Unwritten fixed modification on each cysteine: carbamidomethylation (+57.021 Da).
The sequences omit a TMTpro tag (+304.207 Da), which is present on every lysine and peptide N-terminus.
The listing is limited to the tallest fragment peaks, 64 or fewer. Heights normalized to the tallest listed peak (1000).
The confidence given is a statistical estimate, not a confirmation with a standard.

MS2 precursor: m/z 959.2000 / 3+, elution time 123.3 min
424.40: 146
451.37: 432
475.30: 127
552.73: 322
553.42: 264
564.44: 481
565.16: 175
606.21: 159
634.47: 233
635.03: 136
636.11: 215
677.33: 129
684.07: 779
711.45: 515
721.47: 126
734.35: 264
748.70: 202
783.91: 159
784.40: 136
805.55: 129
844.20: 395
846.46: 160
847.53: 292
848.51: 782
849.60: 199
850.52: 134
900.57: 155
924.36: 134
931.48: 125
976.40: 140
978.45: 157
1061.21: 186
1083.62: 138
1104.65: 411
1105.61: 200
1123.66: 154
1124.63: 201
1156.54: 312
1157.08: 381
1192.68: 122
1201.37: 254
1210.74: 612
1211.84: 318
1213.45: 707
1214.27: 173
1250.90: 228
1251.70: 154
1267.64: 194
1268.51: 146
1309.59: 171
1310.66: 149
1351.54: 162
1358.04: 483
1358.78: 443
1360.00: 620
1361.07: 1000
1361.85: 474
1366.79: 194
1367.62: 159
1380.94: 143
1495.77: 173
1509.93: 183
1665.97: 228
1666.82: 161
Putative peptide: AVTTGLQEYVEAVSFQHFIK
Confidence: very strong, 99%
Modifications: only the fixed ones
Calculated monoisotopic mass: 2874.5777 Da
Precursor error: +0.2 ppm
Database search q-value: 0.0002
From protein: Translin-associated protein X (Tsnax, Q9QZE7)
Protein positions: 119-138
Protein's organism: Mus musculus
Neutral mass: 2874.578 Da
Order not fixed by the main ion series: T3-L6, Q7-E8, F15-Q16
Labelled peaks: y1+ 451.37; b2+ 475.30; y2+ 564.44; y13+++ or b9++ 634.47; y14+++ or b4+ 677.33; b10++ 684.07; y3+ 711.45; b11++ 748.70; b12++ 783.91; b6+ 847.53; y4+ 848.51; y4+ iso1 849.60; b8+ 1104.65; b8+ iso1 1105.61; y6+ 1123.66; b18++ 1157.08; y18++ 1201.37; y7+ 1210.74; y7+ iso1 1211.84; b19++ 1213.45; y19++ 1250.90; b9+ 1267.64; b9+ iso1 1268.51; b10+ 1366.79; b10+ iso1 1367.62; y9+ 1380.94; b11+ 1495.77; y10+ 1509.93; b13+ 1665.97; b13+ iso1 1666.82

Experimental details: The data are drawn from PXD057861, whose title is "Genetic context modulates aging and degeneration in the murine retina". Taxonomy: Mus musculus. Experimental condition: material: retina; mixed conditions: nine mouse strains at 4, 12 and 18 months, both sexes, plus pooled carrier channel. Protein digestion was performed with trypsin. The peptide ions were fragmented by CID; the mass spectrometer was Orbitrap Eclipse. Expect fragment mass errors of up to 0.5 m/z.